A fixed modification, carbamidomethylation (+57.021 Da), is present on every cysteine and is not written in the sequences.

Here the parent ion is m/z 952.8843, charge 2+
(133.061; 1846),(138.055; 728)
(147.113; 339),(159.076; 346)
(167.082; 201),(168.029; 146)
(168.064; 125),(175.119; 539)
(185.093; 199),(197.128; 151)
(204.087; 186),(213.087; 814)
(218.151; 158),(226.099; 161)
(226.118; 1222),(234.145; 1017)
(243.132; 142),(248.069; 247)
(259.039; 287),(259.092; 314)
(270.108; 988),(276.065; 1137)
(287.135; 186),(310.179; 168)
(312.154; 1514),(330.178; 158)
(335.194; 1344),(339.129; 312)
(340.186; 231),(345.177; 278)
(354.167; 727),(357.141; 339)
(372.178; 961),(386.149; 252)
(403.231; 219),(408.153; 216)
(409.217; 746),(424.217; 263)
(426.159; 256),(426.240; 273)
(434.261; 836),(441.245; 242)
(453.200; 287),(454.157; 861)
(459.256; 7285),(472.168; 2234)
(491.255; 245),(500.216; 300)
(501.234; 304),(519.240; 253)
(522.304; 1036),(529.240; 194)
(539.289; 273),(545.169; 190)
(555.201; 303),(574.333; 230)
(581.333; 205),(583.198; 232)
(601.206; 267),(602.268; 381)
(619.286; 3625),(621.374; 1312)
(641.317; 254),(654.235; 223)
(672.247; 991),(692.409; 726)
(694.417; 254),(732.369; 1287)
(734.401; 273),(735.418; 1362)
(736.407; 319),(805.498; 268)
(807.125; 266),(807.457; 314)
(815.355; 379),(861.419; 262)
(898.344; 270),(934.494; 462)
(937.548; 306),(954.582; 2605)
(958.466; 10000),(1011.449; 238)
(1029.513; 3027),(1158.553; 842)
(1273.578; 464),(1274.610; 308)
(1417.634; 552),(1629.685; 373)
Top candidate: DCPDGSDEAPEICPQSK (0.99)
Mods: only the fixed ones
Calculated mass: 1903.7564 Da
Error: -1.2 ppm
Explained intensity: 58%
Backbone bonds with an ion: 13 of 16
Order not fixed by the main ion series: D1-C2, P3-D4, P14-Q15
Labelled peaks:
| m/z | ion |
|---|---|
| 958.466 | y_8 |
| 459.256 | y_4 |
| 619.286 | y_5 |
| 1029.513 | y_9 |
| 472.168 | int(PDGSD) |
| 732.369 | y_6 |
| 226.118 | int(PQ) |
| 276.065 | b_2 |
| 234.145 | y_2 |
| 270.108 | int(PDG) |
| 1158.553 | y_10 |
| 213.087 | int(PD) |
| 1417.634 | y_13 |
| 1273.578 | y_11 |
| 602.268 | y_5-NH3 |
| 815.355 | y_15²⁺ |
| 1629.685 | y_15 |
| 147.113 | y_1 |
| 357.141 | int(PDGS) |
| 500.216 | int(PEIC) |
| 345.177 | y_3-NH3 |
| 601.206 | int(PDGSDE) |
| 861.419 | y_7 |
| 386.149 | int(CPQ) |
| 248.069 | a_2 |
| 441.245 | y_4-H2O |
| 340.186 | int(PEI) |
| 185.093 | int(PD-CO) |
| 545.169 | b_5 |
| 243.132 | int(EI) |

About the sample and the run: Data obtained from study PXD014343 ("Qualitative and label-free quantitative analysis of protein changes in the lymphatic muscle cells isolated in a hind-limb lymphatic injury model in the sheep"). Source species: Ovis aries. Sample details: material: primary lymphatic muscle cells (cultured); medium: DMEM high glucose with 10% fetal bovine serum; pooling: cells pooled from three sheep by leg of origin. Proteolysis was carried out with trypsin. Source instrument: Q Exactive.